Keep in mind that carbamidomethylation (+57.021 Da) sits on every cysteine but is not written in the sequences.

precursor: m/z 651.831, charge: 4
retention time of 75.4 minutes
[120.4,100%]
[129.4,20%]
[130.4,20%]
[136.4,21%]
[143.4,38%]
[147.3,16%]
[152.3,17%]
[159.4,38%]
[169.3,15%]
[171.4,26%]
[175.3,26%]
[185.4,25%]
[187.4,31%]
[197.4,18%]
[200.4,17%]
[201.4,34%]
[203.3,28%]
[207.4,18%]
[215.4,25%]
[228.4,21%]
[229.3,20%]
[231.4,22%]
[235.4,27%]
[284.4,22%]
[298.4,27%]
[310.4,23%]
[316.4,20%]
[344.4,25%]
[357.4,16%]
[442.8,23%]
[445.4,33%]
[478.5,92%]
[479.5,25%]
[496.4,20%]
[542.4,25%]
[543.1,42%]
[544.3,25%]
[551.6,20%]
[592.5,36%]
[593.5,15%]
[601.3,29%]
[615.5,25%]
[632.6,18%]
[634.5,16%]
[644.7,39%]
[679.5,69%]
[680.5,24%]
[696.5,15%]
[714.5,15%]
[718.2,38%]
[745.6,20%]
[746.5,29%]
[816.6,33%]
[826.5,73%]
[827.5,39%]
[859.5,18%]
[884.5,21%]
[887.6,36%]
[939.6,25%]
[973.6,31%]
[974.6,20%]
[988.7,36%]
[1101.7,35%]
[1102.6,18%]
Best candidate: GLLTEAELDDIFSVQNLMHPAYK 0.99
Modifications: none
Chemical formula: C117H182N28O37S
Theoretical neutral mass: 2603.2941 Da
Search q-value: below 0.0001
Source protein: Aspartate ammonia-lyase (aspA, Q8XDS0)
Protein's organism: Escherichia coli
Residues whose order the peaks leave open: G1-E7, L8-I11, S13-V14, P20-A21
Assigned peaks:
mz,ion
478.5,y4
644.7,y11 2+
718.2,y12 2+
1101.7,y9
816.6,b15 2+
973.6,y8
746.5,y6
479.5,y4 isotope
615.5,y5
310.4,y2
551.6,y9 2+
496.4,b5-H2O
974.6,y8 isotope
1102.6,y9 isotope
859.5,y7
147.3,y1
357.4,a4
696.5,b7-H2O
714.5,b7

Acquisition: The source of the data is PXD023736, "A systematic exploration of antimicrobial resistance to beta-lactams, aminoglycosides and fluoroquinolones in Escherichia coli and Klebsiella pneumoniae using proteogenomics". Material from Escherichia coli was analysed. Sample details: material: cell pellet; medium: Mueller-Hinton II broth; time: overnight culture. Proteins were digested with trypsin. Fragmentation by HCD; spectra measured on Orbitrap Fusion Lumos. MS2 resolution: low (0.5 m/z tolerance).